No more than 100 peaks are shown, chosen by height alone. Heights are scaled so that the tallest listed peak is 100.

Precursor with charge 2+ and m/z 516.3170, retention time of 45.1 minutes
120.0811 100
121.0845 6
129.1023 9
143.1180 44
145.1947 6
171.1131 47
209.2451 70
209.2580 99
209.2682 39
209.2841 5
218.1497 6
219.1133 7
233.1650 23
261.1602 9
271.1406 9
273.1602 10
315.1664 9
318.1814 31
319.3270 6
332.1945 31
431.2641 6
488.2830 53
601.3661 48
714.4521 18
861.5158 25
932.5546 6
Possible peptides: {"VAFLLGVNAK": 0.99}
Calculated mass: 1030.6175 Da
Precursor mass error: +1.9 ppm
Intensity explained: 68%
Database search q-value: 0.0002
Precursor neutral mass: 1030.619 Da
Stretches of unproven order: A9-K10
Peak assignments: 218.1497 y(2), 332.1945 y(3), 488.2830 y(5), 714.4521 y(7), 861.5158 y(8), 932.5546 y(9), 171.1131 b(2), 318.1814 b(3), 431.2641 b(4), 601.3661 b(6), 129.1023 y(1)-H2O, 315.1664 y(3)-NH3, 143.1180 a(2), 219.1133 internal AF, 233.1650 internal FL-CO, 261.1602 internal FL, 271.1406 internal GVN, 120.0811 F immonium, 121.0845 F immonium M+1

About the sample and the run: Taxon: Macrostomum lignano. Sample conditions: strain: DV1; material: tail tissue; extract: deglycosylated. Peptides were produced with trypsin as the protease. The instrument in this experiment was Q Exactive; ions were fragmented by HCD.